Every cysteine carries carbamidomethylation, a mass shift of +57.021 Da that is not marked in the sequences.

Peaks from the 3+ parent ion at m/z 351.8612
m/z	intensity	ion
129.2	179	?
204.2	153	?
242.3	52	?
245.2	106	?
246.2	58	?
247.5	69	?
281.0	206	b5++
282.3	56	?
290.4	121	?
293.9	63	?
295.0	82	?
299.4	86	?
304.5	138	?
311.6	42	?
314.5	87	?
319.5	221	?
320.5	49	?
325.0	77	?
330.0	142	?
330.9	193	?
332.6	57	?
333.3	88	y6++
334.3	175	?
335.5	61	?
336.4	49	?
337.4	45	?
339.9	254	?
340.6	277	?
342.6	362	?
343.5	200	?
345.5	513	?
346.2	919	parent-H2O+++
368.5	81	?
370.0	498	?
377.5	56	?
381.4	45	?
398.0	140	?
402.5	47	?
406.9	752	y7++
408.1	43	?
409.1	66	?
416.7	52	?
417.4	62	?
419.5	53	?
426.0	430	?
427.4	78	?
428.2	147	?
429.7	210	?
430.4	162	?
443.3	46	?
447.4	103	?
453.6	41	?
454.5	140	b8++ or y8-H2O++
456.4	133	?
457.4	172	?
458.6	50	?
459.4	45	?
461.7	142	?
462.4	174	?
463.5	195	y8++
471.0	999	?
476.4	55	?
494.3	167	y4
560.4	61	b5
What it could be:
* QIFNGTFVK: 50%
Precursor neutral mass: 1052.562 Da

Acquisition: The sample derives from Homo sapiens. The sample: strain: HCT116; material: cells; treatment: anti-FLAG immunoprecipitation (iChIP of p16INK4A locus). Proteolysis was carried out with trypsin. Instrument: LTQ Orbitrap Velos (fragmentation by CID). Fragment tolerance: 0.5 m/z.